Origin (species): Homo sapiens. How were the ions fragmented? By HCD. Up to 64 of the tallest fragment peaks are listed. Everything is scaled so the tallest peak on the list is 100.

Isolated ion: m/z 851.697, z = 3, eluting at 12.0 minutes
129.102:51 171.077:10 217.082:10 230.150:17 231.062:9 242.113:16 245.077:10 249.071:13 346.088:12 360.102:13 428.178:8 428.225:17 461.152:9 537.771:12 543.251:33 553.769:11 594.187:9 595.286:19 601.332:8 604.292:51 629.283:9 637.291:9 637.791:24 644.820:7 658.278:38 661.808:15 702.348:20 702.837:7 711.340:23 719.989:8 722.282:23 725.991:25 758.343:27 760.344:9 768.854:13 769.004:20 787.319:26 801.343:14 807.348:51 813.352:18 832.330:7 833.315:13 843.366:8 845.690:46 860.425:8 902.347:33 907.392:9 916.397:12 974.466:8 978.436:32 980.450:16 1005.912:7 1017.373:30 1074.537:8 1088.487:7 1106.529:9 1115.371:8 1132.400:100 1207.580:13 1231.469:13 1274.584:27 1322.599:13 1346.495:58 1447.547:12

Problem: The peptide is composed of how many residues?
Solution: Peptide length = 22 residues.

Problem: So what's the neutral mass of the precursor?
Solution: Multiplying (m/z − 1.00728) by 3 gives a neutral mass of 2552.069 Da.

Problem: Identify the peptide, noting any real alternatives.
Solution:
* RAAEDDEDDDVDTKKQKTDEDD (firm)

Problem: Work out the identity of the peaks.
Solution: internal DT = 217.082, internal TK = 230.150, y2-H2O = 231.062, internal ED = 245.077, y2 = 249.071, internal DDD = 346.088, y3-H2O = 360.102, b4 = 428.225, internal TDED = 461.152, b5 = 543.251, y9++ = 553.769, y5 = 594.187, y10-H2O++ = 595.286, y10++ = 604.292, b6 = 658.278, y11++ = 661.808, y12++ = 711.340, y6 = 722.282, y13-NH3++ = 760.344, y13++ = 768.854, b7 = 787.319, y7-H2O = 832.330, y7-NH3 = 833.315, b15-H2O++ = 843.366, parent-H2O+++ = 845.690, b8 = 902.347, b16-H2O++ = 907.392, b16++ = 916.397, y8 = 978.436, b17++ = 980.450, y17++ = 1005.912, b9 = 1017.373, b19++ = 1088.487, y9 = 1106.529, b10-NH3 = 1115.371, b10 = 1132.400, y10 = 1207.580, b11 = 1231.469, y11 = 1322.599, b12 = 1346.495, b13 = 1447.547

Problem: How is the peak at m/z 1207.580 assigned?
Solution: The identity of the m/z 1207.580 peak is y10: the last 10 residues (TKKQKTDEDD), charge 1+.